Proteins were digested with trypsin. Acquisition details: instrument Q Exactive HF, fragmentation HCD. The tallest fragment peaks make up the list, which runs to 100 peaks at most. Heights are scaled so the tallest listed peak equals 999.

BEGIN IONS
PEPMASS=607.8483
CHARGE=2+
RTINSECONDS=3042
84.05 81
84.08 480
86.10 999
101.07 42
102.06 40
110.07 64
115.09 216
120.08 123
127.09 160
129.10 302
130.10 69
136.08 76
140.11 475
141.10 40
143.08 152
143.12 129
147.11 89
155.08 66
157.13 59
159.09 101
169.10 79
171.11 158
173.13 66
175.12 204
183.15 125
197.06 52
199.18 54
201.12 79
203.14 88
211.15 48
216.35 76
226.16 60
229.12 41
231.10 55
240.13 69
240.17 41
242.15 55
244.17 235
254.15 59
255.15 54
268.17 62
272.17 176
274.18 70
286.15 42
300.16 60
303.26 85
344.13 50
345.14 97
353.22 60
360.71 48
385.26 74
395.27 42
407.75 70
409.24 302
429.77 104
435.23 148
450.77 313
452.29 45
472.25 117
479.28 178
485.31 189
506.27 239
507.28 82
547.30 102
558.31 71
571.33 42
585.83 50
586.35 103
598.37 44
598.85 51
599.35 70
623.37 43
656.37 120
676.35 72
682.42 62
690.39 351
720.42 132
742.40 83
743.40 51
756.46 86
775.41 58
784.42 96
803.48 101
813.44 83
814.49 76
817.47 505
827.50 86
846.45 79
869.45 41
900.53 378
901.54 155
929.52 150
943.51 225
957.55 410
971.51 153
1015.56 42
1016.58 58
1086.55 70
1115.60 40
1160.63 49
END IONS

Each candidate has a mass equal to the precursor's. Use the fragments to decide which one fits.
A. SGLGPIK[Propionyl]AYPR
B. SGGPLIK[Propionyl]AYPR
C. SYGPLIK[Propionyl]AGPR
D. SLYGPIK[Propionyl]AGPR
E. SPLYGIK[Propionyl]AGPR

Answer: A

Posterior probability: 90%
Assigned peaks: 86.10 [L/I immonium], 957.55 [y8], 900.53 [y7], 690.39 [y5], 450.77 [y7^2], 506.27 [y4], 175.12 [y1], 479.28 [y8^2], 272.17 [y2], 435.23 [y3], 803.48 [y6], 136.08 [Y immonium], 240.13 [b3-18], 268.17 [internal LGP], 255.15 [y2-17], 452.29 [internal GPIK[Propionyl]], 395.27 [internal PIK[Propionyl]]